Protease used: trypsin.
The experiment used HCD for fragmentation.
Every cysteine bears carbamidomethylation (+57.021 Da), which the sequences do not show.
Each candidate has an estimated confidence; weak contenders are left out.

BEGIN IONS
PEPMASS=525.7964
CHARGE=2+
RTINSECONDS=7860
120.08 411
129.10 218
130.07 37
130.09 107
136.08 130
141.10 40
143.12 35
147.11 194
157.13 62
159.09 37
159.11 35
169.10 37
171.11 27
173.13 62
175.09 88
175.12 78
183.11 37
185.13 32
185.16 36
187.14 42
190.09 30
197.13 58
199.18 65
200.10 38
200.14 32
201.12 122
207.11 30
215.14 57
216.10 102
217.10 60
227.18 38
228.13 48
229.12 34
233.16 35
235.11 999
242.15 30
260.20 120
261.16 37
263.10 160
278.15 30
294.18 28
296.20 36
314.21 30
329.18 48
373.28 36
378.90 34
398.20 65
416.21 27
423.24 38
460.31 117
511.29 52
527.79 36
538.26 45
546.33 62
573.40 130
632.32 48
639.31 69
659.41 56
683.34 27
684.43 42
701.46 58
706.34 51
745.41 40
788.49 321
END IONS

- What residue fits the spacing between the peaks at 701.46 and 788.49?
  Difference 87.03, in line with serine (S) (residue mass 87.03).

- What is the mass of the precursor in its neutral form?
  From (m/z − 1.00728) × 2 we get 1049.578 Da.

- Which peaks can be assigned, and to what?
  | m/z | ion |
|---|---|
| 147.11 | y1 |
| 260.20 | y2 |
| 373.28 | y3 |
| 460.31 | y4 |
| 573.40 | y5 |
| 701.46 | y6 |
| 788.49 | y7 |
| 263.10 | b2 |
| 129.10 | y1-H2O |
| 130.09 | y1-NH3 |
| 684.43 | y6-NH3 |
| 235.11 | a2 |
| 173.13 | internal-IS-CO |
| 183.11 | internal-IS-H2O |
| 199.18 | internal-IL-CO |
| 201.12 | internal-IS |
| 216.10 | internal-SQ |
| 227.18 | internal-IL |
| 242.15 | internal-QI |
| 296.20 | internal-ISI-H2O |
| 314.21 | internal-ISI |
| 329.18 | internal-SQI |
| 416.21 | internal-SQIS |
| 120.08 | imm F |

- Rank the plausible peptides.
  * DFSQISILK [99%]

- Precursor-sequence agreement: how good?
  Using the theoretical m/z of 525.7951, one obtains an error of +2.4 ppm.

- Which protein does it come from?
  Late secretory pathway protein AVL9 homolog (AVL9, Q8NBF6), residues 146 to 154.

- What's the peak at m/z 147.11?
  m/z 147.11: y1, the last residue (K), charge 1+.